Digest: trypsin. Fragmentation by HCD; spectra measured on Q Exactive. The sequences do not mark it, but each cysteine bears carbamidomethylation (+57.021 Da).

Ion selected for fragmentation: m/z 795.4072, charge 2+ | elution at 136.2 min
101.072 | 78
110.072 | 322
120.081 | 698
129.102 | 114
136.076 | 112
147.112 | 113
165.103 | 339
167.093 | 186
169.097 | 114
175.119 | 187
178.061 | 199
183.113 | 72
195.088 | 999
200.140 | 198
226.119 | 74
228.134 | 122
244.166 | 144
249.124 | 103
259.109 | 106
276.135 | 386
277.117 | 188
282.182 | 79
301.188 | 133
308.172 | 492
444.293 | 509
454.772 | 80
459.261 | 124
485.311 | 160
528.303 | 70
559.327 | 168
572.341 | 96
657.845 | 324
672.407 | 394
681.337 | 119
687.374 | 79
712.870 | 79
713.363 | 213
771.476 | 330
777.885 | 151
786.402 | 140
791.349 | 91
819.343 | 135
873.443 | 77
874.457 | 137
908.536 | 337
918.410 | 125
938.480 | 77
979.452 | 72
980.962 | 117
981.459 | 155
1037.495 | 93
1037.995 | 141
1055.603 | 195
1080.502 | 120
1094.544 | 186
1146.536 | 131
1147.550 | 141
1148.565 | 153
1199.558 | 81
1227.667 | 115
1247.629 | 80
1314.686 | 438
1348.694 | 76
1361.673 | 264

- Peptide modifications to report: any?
  Yes (deamidation on N10).

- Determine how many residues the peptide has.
  14 amino acid residues.

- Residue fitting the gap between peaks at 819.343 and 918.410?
  A gap of 99.067 fits valine (V), residue mass 99.068.

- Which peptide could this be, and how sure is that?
  FQSGDFHVIN(+0.98)GVLR
Conf.: 99%
Runners-up: none close

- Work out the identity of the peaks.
  - immonium Q, 101.072
- immonium H, 110.072
- immonium F, 120.081
- y1, 175.119
- b2-NH3, 259.109
- b2, 276.135
- y4, 444.293
- y8++, 454.772
- y9++, 528.303
- y5, 559.327
- y12++, 657.845
- y6, 672.407
- y13-H2O++, 712.870
- y13-NH3++, 713.363
- y7, 771.476
- parent-H2O++, 786.402
- a7, 791.349
- b7, 819.343
- y8, 908.536
- b8, 918.410
- y9, 1055.603
- b10, 1146.536
- y11, 1227.667
- y12, 1314.686

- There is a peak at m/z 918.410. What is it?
  m/z 918.410 represents b8, namely the first 8 residues (FQSGDFHV), charge 1+.